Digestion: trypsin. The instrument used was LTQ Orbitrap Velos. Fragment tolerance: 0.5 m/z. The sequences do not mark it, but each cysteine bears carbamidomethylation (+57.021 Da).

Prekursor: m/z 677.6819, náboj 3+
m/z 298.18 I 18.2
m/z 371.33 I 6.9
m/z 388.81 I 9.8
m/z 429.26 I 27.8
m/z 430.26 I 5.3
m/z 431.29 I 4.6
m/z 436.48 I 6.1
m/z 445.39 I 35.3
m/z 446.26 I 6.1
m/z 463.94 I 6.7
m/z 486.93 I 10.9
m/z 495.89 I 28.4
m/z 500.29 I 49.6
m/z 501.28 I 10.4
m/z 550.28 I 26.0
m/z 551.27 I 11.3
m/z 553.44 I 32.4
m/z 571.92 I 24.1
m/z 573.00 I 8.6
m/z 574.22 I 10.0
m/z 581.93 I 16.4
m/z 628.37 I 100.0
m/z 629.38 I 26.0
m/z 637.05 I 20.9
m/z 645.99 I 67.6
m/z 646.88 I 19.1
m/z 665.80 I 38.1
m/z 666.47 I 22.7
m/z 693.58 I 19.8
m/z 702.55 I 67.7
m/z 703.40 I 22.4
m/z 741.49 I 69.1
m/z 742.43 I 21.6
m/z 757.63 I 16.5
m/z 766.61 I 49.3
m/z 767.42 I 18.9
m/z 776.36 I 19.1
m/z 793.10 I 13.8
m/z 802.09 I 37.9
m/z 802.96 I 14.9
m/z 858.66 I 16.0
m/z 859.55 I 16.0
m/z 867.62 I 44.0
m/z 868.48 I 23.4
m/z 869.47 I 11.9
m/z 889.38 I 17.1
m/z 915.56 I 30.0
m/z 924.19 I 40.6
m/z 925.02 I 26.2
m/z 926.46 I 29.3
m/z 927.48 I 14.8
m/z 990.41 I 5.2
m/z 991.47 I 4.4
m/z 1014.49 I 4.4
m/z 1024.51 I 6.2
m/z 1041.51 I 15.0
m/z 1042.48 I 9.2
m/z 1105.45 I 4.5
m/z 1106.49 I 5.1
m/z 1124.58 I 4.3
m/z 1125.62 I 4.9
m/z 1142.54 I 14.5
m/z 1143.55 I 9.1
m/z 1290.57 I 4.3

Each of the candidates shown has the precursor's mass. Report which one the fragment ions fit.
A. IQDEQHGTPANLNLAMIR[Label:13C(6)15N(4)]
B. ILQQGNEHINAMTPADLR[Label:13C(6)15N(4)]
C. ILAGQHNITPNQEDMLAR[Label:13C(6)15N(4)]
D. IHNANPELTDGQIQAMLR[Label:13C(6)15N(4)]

Best fit: D

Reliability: near certain
Fragment annotation:
y2: 298.18
y6 2+: 371.33
b7 2+: 388.81
y3: 429.26
y3 iso1: 430.26
b8 2+: 445.39
y8 2+: 463.94
b9-H2O 2+: 486.93
b9 2+: 495.89
y4: 500.29
y4 iso1: 501.28
b5: 550.28
b5 iso1: 551.27
b10 2+: 553.44
y10 2+: 571.92
b11 2+: 581.93
y5: 628.37
y5 iso1: 629.38
b12-H2O 2+: 637.05
b12 2+: 645.99
b13 2+: 702.55
y6 or y13 2+: 741.49
b14-H2O 2+: 757.63
b14 2+: 766.61
b7: 776.36
b15-H2O 2+: 793.10
b15 2+: 802.09
b16-H2O 2+: 858.66
b16 2+: 867.62
y7: 869.47
b8: 889.38
b17 2+: 924.19
y8: 926.46
y8 iso1: 927.48
b9: 990.41
y9-NH3: 1024.51
y9: 1041.51
y9 iso1: 1042.48
b10: 1105.45
y10-H2O: 1124.58
y10-NH3: 1125.62
y10: 1142.54
y10 iso1: 1143.55
b12: 1290.57